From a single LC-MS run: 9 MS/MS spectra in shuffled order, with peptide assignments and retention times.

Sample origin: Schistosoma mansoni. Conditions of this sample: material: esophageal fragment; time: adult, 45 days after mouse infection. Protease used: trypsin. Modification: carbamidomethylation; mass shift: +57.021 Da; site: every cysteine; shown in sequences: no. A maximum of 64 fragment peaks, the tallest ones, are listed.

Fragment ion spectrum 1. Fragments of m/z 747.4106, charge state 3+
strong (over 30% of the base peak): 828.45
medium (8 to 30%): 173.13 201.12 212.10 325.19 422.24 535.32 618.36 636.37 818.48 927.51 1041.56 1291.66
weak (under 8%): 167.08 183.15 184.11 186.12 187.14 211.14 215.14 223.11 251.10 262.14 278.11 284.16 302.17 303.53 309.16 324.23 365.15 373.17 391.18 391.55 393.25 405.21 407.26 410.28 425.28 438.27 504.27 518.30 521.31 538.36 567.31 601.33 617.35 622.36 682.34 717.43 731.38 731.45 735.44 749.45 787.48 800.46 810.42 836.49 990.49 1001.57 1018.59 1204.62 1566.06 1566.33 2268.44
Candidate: VTPNPILTLSYNVPNLIEDK [99%]
Peak annotations:
173.13  a2
183.15  internal PI-CO
184.11  internal PN-CO
187.14  internal LT-CO
201.12  b2
211.14  internal PI
212.10  internal PN
215.14  internal LT
223.11  internal SY-CO
251.10  internal SY
262.14  y2
278.11  internal YN
284.16  internal TLS-H2O
302.17  internal TLS
309.16  internal PNP
324.23  internal PIL
325.19  internal NPI
365.15  internal SYN
373.17  y3-H2O
391.18  y3
422.24  internal PNPI
425.28  internal PILT
438.27  internal NPIL
504.27  y4
535.32  internal PNPIL
538.36  internal PILTL
567.31  internal PNLIE
617.35  y5
622.36  b6
636.37  internal PNPILT
682.34  internal PNLIED
717.43  b7-H2O
735.44  b7
818.48  b8-H2O
828.45  y7
836.49  b8
927.51  y8
1018.59  b10-H2O
1041.56  y9
1204.62  y10
1291.66  y11
RT (min): 76.8

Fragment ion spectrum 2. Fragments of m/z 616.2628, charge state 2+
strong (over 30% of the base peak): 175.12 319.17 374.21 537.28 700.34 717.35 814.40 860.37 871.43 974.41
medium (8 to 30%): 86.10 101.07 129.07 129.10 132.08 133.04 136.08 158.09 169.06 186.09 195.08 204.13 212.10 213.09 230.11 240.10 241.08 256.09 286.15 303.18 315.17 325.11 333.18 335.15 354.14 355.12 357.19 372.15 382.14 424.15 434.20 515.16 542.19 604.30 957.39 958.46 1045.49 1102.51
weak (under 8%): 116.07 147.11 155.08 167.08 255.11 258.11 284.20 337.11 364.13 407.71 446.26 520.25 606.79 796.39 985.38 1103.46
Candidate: QENCYYAQR [99%]
Peak annotations:
101.07  a1
133.04  imm. C(cam)
136.08  imm. Y
158.09  y1-NH3
175.12  y1
230.11  a2
240.10  b2-H2O
241.08  b2-NH3
258.11  b2
286.15  y2-NH3
303.18  y2
354.14  b3-H2O
355.12  b3-NH3
357.19  y3-NH3
372.15  b3
374.21  y3
515.16  b4-NH3
520.25  y4-NH3
537.28  y4
700.34  y5
860.37  y6
957.39  y7-NH3
974.41  y7
1103.46  y8
RT (min): 23.5

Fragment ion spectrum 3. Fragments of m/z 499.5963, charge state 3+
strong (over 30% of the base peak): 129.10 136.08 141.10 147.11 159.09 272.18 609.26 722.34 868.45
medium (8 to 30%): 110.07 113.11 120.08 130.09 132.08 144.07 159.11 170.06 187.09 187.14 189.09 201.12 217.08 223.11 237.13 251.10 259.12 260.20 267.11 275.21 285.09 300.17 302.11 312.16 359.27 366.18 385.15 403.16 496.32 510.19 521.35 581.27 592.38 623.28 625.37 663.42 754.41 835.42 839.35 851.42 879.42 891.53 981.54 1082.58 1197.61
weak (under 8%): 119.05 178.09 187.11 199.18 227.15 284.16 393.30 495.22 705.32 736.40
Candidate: IWDTINEEHVLK [99%]
Peak annotations:
110.07  imm. H
129.10  y1-H2O
130.09  y1-NH3
147.11  y1
159.09  imm. W
260.20  y2
272.18  a2
300.17  b2
359.27  y3
366.18  internal EHV
385.15  internal WDT-H2O
403.16  internal WDT
495.22  internal EEHV
496.32  y4
510.19  internal NEEH
625.37  y5
736.40  y6-H2O
754.41  y6
851.42  y7-NH3
868.45  y7
981.54  y8
1082.58  y9
1197.61  y10
RT (min): 45.6

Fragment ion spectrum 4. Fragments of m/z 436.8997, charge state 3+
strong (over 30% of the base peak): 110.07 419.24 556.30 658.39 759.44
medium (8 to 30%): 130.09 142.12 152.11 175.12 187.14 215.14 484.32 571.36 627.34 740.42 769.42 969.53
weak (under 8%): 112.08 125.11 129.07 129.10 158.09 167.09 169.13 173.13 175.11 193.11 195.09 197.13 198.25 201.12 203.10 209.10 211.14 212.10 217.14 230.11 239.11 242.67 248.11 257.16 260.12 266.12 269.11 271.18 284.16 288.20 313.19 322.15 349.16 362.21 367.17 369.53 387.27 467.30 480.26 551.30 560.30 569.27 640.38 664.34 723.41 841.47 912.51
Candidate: TTHGATLAHMIR [99%]
Peak annotations:
110.07  imm. H
158.09  y1-NH3
175.11  a2
175.12  y1
203.10  b2
212.10  internal GAT-H2O
230.11  internal GAT
266.12  internal HGA
271.18  y2-NH3
288.20  y2
322.15  b3-H2O
367.17  internal THGA
369.53  y10^3
419.24  y3
556.30  y4
569.27  b6
627.34  y5
664.34  b7-H2O
740.42  y6
841.47  y7
912.51  y8
969.53  y9
RT (min): 30.4

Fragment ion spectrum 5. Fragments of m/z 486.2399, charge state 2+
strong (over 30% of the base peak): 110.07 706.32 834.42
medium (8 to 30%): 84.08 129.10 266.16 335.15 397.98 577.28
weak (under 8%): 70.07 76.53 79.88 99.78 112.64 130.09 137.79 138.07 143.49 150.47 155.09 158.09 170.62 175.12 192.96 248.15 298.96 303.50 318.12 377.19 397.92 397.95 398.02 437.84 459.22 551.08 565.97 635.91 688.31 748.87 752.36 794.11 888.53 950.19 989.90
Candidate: HKELECR [99%]
Peak annotations:
84.08  imm. K-NH3
110.07  imm. H
158.09  y1-NH3
175.12  y1
248.15  b2-H2O
266.16  b2
318.12  y2-NH3
335.15  y2
377.19  b3-H2O
577.28  y4
688.31  y5-H2O
706.32  y5
834.42  y6
RT (min): 14.2

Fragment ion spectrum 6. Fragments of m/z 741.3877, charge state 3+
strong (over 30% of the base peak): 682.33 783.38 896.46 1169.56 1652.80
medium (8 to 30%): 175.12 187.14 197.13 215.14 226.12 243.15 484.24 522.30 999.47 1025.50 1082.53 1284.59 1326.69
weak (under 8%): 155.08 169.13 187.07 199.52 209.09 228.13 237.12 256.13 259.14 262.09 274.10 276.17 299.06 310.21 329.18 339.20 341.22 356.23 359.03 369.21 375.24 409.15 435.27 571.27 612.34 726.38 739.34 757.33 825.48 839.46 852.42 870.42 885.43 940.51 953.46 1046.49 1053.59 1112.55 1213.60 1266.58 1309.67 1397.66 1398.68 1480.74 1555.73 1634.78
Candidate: LTINKPGTLDSGEITCFVTR [99%]
Peak annotations:
155.08  internal PG
175.12  y1
187.07  internal GE
187.14  a2
197.13  b2-H2O
215.14  b2
228.13  internal IN
243.15  internal NK
256.13  internal PGT
259.14  y2-NH3
262.09  internal TC
274.10  internal SGE
276.17  y2
310.21  b3-H2O
329.18  internal TIN
356.23  internal INK
369.21  internal PGTL
375.24  y3
409.15  internal TCF
484.24  internal PGTLD
522.30  y4
571.27  internal PGTLDS
682.33  y5
783.38  y6
825.48  b8
896.46  y7
1025.50  y8
1053.59  b10
1082.53  y9
1169.56  y10
1266.58  y11-H2O
1284.59  y11
1309.67  b13-NH3
1326.69  b13
1397.66  y12
1555.73  y14
1634.78  y15-H2O
1652.80  y15
RT (min): 55.1

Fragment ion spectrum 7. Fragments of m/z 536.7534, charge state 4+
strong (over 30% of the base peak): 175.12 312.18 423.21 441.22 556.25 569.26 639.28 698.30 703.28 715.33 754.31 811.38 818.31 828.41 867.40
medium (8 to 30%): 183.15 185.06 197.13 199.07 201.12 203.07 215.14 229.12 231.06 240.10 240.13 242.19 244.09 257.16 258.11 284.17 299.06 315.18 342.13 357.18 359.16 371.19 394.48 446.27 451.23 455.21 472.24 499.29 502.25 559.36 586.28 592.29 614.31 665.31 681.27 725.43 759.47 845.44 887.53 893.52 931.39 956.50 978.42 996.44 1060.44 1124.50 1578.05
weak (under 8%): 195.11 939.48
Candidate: KDDLNELKQELDM(ox)DEHR [99%]
Peak annotations:
175.12  y1
201.12  internal DL-CO
203.07  internal DD-CO
229.12  internal DL
231.06  internal DD
240.10  internal QE-H2O
242.19  internal LK
244.09  internal NE
257.16  internal KQ
258.11  internal QE
312.18  y2
342.13  b3-NH3
357.18  internal LNE
359.16  b3
371.19  internal QEL
423.21  y3-H2O
441.22  y3
455.21  b4-NH3
472.24  b4
499.29  internal ELKQ
556.25  y4
569.26  b5-NH3
586.28  b5
639.28  y5-CH4SO
698.30  b6-NH3
703.28  y5
715.33  b6
754.31  y6-CH4SO
811.38  b7-NH3
818.31  y6
828.41  b7
867.40  y7-CH4SO
931.39  y7
939.48  b8-NH3
956.50  b8
996.44  y8-CH4SO
1060.44  y8
1124.50  y9-CH4SO
RT (min): 42.0

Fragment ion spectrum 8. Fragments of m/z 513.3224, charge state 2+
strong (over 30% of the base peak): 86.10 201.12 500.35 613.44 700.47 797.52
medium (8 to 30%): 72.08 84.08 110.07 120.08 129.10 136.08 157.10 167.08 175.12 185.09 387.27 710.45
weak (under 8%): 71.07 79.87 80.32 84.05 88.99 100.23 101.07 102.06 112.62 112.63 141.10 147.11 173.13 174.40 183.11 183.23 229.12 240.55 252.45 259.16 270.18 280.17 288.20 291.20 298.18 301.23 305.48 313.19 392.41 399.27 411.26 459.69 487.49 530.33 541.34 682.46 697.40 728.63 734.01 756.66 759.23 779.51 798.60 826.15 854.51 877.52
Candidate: DLPSIIVLR [99%]
Peak annotations:
72.08  imm. V
86.10  imm. L/I
157.10  internal PS-CO
167.08  internal PS-H2O
175.12  y1
185.09  internal PS
201.12  a2
229.12  b2
288.20  y2
298.18  a3
387.27  y3
399.27  y7^2
411.26  internal LPSI
500.35  y4
613.44  y5
682.46  y6-H2O
700.47  y6
779.51  y7-H2O
797.52  y7
RT (min): 65.1

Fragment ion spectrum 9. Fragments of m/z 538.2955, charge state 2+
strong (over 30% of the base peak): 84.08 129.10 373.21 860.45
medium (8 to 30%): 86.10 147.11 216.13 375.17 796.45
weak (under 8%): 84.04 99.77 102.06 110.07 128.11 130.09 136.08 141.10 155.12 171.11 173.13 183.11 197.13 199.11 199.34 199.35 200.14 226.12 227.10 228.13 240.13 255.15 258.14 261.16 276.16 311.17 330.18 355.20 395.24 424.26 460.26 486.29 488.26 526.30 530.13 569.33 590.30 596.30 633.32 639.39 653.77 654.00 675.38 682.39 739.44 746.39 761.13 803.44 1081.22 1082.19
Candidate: SKGGIM(ox)IPEK [99%]
Peak annotations:
84.04  imm. E-H2O
84.08  imm. K-NH3
86.10  imm. L/I
102.06  imm. E
129.10  y1-H2O
130.09  y1-NH3
147.11  y1
199.11  b2-NH3
216.13  b2
228.13  internal GGI
255.15  b3-H2O
258.14  y2-H2O
276.16  y2
330.18  b4
355.20  y3-H2O
373.21  y3
375.17  internal GGIM(ox)
486.29  y4
526.30  b6-CH4SO
569.33  y5-CH4SO
590.30  b6
633.32  y5
639.39  b7-CH4SO
739.44  y7-CH4SO
796.45  y8-CH4SO
803.44  y7
860.45  y8
RT (min): 25.6